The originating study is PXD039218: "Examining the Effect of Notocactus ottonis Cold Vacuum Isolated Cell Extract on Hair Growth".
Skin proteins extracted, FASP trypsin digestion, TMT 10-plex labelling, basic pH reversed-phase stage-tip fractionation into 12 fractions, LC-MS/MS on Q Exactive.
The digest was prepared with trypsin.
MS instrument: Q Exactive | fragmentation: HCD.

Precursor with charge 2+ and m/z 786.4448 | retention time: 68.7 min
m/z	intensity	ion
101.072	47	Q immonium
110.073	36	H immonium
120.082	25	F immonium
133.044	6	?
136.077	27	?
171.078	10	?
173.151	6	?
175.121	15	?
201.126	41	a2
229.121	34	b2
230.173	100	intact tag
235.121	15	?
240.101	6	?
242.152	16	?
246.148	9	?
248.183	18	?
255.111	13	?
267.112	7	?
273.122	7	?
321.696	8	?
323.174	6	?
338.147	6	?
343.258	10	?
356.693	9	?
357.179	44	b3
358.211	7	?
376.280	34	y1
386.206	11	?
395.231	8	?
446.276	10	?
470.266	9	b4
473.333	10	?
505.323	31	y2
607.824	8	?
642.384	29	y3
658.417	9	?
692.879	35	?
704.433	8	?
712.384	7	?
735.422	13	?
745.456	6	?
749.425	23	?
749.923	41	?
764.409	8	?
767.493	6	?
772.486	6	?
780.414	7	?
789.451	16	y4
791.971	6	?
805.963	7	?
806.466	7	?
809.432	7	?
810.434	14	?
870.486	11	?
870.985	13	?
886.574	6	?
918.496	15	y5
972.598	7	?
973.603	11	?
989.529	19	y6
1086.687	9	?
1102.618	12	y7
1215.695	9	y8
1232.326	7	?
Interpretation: DLQILAEFHEK[+229.1629] (prob. 99%)
Modifications: a TMT 6/10/11-plex tag on K11
Calculated monoisotopic mass: 1570.8558 Da
Backbone bonds with an ion: 9 of 10
Observed mass: 1570.875 Da
Residues whose order the peaks leave open: D1-L2